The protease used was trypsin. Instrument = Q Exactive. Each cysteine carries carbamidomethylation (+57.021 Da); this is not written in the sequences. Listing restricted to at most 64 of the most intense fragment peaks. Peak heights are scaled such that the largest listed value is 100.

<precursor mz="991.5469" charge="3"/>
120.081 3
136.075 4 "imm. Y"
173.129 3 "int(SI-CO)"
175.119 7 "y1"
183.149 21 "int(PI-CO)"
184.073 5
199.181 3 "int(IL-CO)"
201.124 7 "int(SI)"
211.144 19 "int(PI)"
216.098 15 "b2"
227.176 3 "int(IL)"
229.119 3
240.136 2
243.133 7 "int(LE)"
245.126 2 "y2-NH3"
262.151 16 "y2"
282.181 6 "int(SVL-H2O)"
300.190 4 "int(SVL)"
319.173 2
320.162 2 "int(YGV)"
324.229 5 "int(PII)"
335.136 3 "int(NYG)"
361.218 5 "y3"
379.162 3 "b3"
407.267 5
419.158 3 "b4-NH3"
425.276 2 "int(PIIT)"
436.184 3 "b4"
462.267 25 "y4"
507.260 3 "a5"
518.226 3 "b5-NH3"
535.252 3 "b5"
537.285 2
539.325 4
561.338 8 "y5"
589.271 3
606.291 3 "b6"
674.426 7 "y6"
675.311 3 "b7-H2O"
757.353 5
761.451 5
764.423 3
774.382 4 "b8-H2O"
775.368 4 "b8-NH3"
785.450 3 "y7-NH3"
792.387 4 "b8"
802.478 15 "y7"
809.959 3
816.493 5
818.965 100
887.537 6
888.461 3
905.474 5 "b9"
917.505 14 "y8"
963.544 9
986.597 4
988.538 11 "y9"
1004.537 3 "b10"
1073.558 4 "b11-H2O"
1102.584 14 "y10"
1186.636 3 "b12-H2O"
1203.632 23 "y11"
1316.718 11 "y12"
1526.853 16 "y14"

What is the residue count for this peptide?
28 residues long.

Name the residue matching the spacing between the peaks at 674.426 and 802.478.
A gap of 128.052 fits glutamine (Q), residue mass 128.059.

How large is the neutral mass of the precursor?
A neutral mass of 2971.619 Da follows from (m/z − 1.00728) × 3.

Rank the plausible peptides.
TNYGVASVLVSILEPIITNADQLVTVSR (confidence 0.99)

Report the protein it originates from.
L-lactate dehydrogenase (tca-17, Q7SES6), residues 240 to 267.

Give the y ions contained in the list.
y1, y2, y3, y4, y5, y6, y7, y8, y9, y10, y11, y12 and y14.